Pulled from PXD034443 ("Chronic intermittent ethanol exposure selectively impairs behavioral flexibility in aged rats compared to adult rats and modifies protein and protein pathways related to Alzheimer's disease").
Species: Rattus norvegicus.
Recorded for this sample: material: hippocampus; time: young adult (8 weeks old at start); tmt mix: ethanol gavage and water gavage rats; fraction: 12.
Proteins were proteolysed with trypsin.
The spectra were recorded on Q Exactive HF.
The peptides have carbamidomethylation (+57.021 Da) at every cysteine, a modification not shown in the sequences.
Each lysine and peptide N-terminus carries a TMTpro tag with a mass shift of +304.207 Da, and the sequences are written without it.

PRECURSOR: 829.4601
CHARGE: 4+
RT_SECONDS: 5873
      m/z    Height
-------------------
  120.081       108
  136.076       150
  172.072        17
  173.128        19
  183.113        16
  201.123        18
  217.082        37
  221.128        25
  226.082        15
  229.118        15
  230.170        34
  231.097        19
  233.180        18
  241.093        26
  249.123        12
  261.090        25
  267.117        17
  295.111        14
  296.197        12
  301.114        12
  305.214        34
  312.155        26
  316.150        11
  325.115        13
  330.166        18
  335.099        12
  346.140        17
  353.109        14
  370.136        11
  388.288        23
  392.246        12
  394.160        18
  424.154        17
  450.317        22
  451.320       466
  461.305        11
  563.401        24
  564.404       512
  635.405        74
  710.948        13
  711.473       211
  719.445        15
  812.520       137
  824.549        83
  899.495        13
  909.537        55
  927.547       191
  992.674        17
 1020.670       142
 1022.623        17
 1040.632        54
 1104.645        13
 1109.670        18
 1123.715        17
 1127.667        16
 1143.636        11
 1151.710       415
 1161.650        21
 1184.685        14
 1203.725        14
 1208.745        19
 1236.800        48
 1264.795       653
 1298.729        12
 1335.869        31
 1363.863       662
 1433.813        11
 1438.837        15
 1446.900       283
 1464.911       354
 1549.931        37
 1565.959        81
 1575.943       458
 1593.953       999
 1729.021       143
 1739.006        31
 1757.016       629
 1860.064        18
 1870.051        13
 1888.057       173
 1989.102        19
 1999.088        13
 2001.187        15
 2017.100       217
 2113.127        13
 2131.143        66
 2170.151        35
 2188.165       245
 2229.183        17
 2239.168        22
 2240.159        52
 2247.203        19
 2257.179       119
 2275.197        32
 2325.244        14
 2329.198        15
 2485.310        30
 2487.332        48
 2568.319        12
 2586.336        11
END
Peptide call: SKPVMIVTEYMENGSLDTFLK (0.99)
Elemental formula: C131[13C]21H247N27[15N]6O43S2; Theoretical neutral mass: 3313.8124 Da; Intensity explained: 92%; Species: Rattus norvegicus; Measured neutral mass: 3313.811 Da; Order not shown by the fragments: none
Peaks accounted for:
120.081 → imm(F)
136.076 → imm(Y)
172.072 → internal NG
173.128 → internal VT-CO
183.113 → internal VT-H2O
201.123 → internal VT
217.082 → internal DT
221.128 → internal TF-CO
229.118 → internal LD
231.097 → internal TE
249.123 → internal TF
261.090 → internal ME
267.117 → internal YM-CO
295.111 → internal YM
301.114 → internal ENG
305.214 → intact tag
312.155 → internal VTE-H2O
316.150 → internal SLD
330.166 → internal VTE
392.246 → b_1
394.160 → internal TEY
424.154 → internal EYM
451.320 → y_1
461.305 → b_3 2+
564.404 → y_2
711.473 → y_3
812.520 → y_4
824.549 → b_2
909.537 → y_5-H2O
927.547 → y_5
992.674 → a_4
1020.670 → b_4
1022.623 → y_6-H2O
1040.632 → y_6
1123.715 → a_5
1127.667 → y_7
1151.710 → b_5
1184.685 → y_8
1236.800 → a_6
1264.795 → b_6
1298.729 → y_9
1335.869 → a_7
1363.863 → b_7
1446.900 → b_8-H2O
1464.911 → b_8
1565.959 → a_9
1575.943 → b_9-H2O
1593.953 → b_9
1729.021 → a_10
1739.006 → b_10-H2O
1757.016 → b_10
1860.064 → a_11
1870.051 → b_11-H2O
1888.057 → b_11
1989.102 → a_12
1999.088 → b_12-H2O
2017.100 → b_12
2113.127 → b_13-H2O
2131.143 → b_13
2170.151 → b_14-H2O
2188.165 → b_14
2247.203 → a_15
2257.179 → b_15-H2O
2275.197 → b_15
2485.310 → b_17-H2O
2586.336 → b_18-H2O